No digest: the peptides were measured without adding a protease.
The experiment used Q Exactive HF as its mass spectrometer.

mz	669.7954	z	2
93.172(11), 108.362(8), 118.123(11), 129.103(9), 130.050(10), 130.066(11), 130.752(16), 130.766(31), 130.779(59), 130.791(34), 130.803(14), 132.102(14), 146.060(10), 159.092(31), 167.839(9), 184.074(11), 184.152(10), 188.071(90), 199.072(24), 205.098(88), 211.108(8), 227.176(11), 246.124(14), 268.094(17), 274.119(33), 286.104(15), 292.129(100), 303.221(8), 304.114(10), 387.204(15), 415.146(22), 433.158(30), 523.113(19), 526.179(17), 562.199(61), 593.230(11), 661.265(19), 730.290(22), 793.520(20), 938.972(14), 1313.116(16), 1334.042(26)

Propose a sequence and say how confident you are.
#1 (ac)-SSSEEVSWISW (prob. 0.99)

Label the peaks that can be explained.
205.098 y1 | 292.129 y2 | 130.050 b1 | 304.114 b3 | 433.158 b4 | 562.199 b5 | 661.265 b6 | 274.119 y2-18 | 387.204 y3-18 | 199.072 b2-18 | 286.104 b3-18 | 415.146 b4-18 | 730.290 b7-18 | 159.092 W immonium

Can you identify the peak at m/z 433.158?
m/z 433.158: b4, the first 4 residues (SSSE), charge 1+.

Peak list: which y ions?
y1 and y2.

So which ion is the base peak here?
m/z 292.129, ion y2, the last 2 residues (SW), charge 1+.